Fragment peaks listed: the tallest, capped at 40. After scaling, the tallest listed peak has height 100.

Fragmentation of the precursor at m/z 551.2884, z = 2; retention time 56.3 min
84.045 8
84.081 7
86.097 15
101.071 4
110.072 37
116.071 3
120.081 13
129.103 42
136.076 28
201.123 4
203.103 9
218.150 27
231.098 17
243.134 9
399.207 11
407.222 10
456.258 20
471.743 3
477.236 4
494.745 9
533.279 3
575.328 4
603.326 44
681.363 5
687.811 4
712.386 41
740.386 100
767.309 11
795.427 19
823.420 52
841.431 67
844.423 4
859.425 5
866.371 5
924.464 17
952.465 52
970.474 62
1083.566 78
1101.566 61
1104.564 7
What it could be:
* RVAEFHTEL, fairly confident, 85%
* something else, doubtful, 15%
Modifications: none
Chemical formula: C49H76N14O15
Precursor mass error: +0.7 ppm
Intensity explained: 66%
Bonds covered: 5 of 8
Ions assigned: 84.045 (imm(E-18)); 86.097 (imm(L/I)); 110.072 (imm(H)); 120.081 (imm(F)); 203.103 (internal TE-28); 231.098 (internal TE); 243.134 (y2-18); 456.258 (b4); 575.328 (a5); 603.326 (b5); 712.386 (a6); 740.386 (b6); 823.420 (b7-18); 841.431 (b7); 952.465 (b8-18); 970.474 (b8); 1101.566 (parent)

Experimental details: Origin (species): Homo sapiens. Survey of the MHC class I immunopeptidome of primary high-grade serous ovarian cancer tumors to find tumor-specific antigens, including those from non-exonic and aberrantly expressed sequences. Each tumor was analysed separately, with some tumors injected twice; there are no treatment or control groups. Enzyme field: none; sample not digested. The mass spectrometer was Q Exactive HF.